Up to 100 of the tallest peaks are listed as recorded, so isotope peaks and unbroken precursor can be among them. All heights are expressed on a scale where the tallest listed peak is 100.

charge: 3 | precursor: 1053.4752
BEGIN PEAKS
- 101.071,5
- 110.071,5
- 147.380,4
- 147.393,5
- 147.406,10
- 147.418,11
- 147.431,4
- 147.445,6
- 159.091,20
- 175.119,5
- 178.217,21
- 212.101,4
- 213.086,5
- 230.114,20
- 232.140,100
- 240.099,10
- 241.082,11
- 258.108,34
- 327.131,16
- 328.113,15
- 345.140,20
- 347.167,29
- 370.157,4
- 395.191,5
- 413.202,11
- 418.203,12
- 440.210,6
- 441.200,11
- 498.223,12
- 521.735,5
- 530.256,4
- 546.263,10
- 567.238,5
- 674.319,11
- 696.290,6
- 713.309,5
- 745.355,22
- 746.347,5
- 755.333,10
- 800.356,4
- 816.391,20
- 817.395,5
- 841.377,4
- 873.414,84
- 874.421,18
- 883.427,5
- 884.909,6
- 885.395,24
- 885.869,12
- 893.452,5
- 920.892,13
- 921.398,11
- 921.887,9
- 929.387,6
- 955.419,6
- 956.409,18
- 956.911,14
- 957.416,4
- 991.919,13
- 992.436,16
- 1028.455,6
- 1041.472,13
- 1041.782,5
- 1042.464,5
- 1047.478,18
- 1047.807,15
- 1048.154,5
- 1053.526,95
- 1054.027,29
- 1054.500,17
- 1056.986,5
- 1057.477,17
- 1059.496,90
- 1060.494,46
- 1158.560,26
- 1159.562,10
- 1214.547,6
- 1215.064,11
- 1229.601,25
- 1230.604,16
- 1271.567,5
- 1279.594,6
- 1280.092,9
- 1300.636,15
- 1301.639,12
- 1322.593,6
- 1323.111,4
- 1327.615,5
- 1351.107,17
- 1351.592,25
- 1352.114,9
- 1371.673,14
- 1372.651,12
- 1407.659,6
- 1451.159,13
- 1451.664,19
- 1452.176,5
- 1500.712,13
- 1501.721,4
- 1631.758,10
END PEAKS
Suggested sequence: QESLGSESEVGWTHMEAAAVWGAAQQAN[Deamidated]GR
Confidence: almost certain
PTMs: deamidation on N28
Molecular formula: C133H200N40O48S
Precursor error: -3.9 ppm
Intensity explained: 76%
Bonds covered: 23 of 29
Order taken from the database: Q1-E2, S6-E7, S8-V10, G11-T13
Peak labels: y2 232.14 | y10 1059.50 | y9 873.41 | y10 13C 1060.49 | b2 258.11 | y3 347.17 | y11 1158.56 | y12 1229.60 | y26²⁺ 13C 1351.59 | y7 745.36 | b3 345.14 | Imm-W 159.09 | a2 230.11 | y8 816.39 | y28²⁺ 13C 1451.66 | b18-H2O²⁺ 956.41 | y9 13C 874.42 | parent-H2O³⁺ 1047.48 | y26²⁺ 1351.11 | y12 13C 1230.60 | b3-H2O 327.13 | b19-H2O²⁺ 13C 992.44 | b3-NH3 328.11 | y13 1300.64 | parent-H2O³⁺ 13C 1047.81 | b18-H2O²⁺ 13C 956.91 | y14 1371.67 | b17-H2O²⁺ 920.89 | b19-H2O²⁺ 991.92 | y15 1500.71 | b20-H2O²⁺ 1041.47 | y28²⁺ 1451.16 | y4 418.20 | b16-NH3²⁺ 885.87 | b5-NH3 498.22 | y13 13C 1301.64 | y6 674.32 | y23²⁺ 13C 1215.06 | b2-NH3 241.08 | b17-H2O²⁺ 13C 921.40 | b4-NH3 441.20 | b2-H2O 240.10 | y11 13C 1159.56 | b14-H2O²⁺ 755.33 | y5 546.26 | y16 1631.76 | y26²⁺ 13C2 1352.11 | b17-H2O²⁺ 13C2 921.89 | b4-H2O 440.21 | y27²⁺ 1407.66 | y17²⁺ 884.91 | y25²⁺ 1322.59 | b9-H2O 929.39 | y23²⁺ 1214.55 | Imm-H 110.07 | y20²⁺ 1056.99 | y10-NH3²⁺ 521.74 | y1 175.12 | y28²⁺ 13C2 1452.18 | y7 13C 746.35 | a1 101.07 | y8 13C 817.40 | b7-H2O 713.31 | parent-H2O³⁺ 13C2 1048.15 | y15 13C 1501.72 | int(THM) 370.16 | b18-H2O²⁺ 13C2 957.42 | y10²⁺ 530.26 | y25²⁺ 13C 1323.11

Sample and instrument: Recorded for this sample: run type: standard; material: synthetic tryptic peptide pool. The fragmentation method was HCD, and the measurements were made on Orbitrap Fusion ETD. The sample consists of synthetic peptides.